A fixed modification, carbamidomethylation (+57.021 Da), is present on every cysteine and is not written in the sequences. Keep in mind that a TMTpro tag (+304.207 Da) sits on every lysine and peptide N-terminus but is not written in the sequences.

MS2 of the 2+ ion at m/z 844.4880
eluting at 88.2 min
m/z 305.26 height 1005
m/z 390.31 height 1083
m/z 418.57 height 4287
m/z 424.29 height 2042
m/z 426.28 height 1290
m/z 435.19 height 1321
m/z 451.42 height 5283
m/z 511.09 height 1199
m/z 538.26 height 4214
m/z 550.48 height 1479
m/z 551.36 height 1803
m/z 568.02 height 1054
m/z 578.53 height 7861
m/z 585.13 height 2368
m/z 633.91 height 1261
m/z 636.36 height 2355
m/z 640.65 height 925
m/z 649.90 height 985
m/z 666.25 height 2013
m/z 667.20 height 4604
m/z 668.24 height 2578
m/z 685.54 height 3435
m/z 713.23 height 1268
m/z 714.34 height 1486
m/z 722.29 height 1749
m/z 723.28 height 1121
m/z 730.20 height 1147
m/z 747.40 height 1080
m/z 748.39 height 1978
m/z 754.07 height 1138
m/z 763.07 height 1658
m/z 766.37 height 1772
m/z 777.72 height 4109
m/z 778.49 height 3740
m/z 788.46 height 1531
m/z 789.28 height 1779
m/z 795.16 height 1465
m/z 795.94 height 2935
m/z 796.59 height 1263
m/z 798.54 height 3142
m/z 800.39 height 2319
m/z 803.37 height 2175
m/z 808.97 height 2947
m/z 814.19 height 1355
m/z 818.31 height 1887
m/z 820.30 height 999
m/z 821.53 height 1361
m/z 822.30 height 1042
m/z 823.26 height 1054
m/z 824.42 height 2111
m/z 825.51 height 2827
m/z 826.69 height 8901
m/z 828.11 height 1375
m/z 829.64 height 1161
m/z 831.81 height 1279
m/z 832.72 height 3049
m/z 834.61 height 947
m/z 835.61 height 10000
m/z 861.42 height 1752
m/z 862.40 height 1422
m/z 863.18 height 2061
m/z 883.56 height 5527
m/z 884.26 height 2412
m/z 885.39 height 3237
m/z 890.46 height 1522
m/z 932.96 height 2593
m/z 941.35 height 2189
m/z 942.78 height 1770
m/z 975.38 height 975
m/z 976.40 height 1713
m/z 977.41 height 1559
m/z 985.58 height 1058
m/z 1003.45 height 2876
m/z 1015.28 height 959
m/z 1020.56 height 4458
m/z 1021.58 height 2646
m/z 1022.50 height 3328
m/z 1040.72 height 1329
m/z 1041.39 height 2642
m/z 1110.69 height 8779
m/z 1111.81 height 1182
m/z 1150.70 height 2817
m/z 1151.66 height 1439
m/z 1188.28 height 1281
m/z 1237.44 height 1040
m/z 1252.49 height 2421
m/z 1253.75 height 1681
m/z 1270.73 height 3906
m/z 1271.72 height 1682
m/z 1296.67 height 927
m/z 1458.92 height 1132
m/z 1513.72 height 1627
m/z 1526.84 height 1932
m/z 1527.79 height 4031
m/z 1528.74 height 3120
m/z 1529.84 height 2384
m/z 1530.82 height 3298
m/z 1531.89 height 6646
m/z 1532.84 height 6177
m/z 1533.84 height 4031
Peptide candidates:
1) LCPQSLFSK [0.99]
Theoretical neutral mass: 1686.9624 Da | Backbone bonds with an ion: 7 of 8 | Protein match: Midasin (MDN1, Q9NU22)
Fragment ions: 451.42 = y1 | 538.26 = y2 | 685.54 = y3 | 798.54 = y4 | 885.39 = y5 | 1110.69 = y7 | 1270.73 = y8 | 418.57 = b1 | 578.53 = b2 | 803.37 = b4 | 890.46 = b5 | 1003.45 = b6 | 1150.70 = b7 | 985.58 = b6-H2O | 390.31 = a1 | 550.48 = a2 | 835.61 = prec-H2O++ | 1111.81 = y7 13C | 1151.66 = b7 13C | 1271.72 = y8 13C

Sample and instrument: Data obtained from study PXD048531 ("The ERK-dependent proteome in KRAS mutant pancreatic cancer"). The origin of the sample is Homo sapiens. Sample details: material: cultured cells; health: pancreatic ductal adenocarcinoma (KRAS mutant); extract: total peptides (global proteome); multiplexed conditions: SCH772984 1 uM vs vehicle (DMSO), 1 h and 24 h; fraction: 8. Protein digestion was performed with trypsin. Mass spectrometer Orbitrap Fusion Lumos, fragmentation CID. Fragment masses are of low resolution, good to about 0.5 m/z.